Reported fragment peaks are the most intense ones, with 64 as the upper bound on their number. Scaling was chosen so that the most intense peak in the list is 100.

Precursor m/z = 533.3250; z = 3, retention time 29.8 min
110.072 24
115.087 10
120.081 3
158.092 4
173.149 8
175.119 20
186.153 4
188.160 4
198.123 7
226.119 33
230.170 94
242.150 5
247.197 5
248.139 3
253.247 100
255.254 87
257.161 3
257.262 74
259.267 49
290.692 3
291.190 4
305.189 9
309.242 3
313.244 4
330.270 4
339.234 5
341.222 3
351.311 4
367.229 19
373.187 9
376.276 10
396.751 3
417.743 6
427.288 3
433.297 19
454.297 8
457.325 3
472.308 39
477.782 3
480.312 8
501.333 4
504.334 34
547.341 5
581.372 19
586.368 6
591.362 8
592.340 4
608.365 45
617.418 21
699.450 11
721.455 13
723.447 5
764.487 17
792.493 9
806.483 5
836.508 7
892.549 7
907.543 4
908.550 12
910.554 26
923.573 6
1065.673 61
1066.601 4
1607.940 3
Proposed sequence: K[+229.1629]NHPQFLAGK[+229.1629] (80%); [+229.1629]-KNHPQFLAGK[+229.1629] (15%)
The peaks do not settle the modification site.
Taxon: Pisum sativum | Neutral mass: 1596.953 Da
Assignments (top candidate): 110.072 is imm H, 120.081 is imm F, 230.170 is intact tag, 242.150 is int. LAG, 305.189 is b3²⁺, 330.270 is a1, 373.187 is int. PQF, 376.276 is y1, 417.743 is b5²⁺, 433.297 is y2, 454.297 is b2-H2O, 472.308 is b2, 504.334 is y3, 581.372 is a3, 591.362 is b3-H2O, 592.340 is b3-NH3, 617.418 is y4, 764.487 is y5, 892.549 is y6

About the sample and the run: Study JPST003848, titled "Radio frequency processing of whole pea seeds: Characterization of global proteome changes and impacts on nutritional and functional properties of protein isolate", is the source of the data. Source organism: Lathyrus oleraceus subsp. oleraceus. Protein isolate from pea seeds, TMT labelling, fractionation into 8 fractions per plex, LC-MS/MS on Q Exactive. Recorded for this sample: material: seed protein isolate. Protease: trypsin. The instrument used was Q Exactive.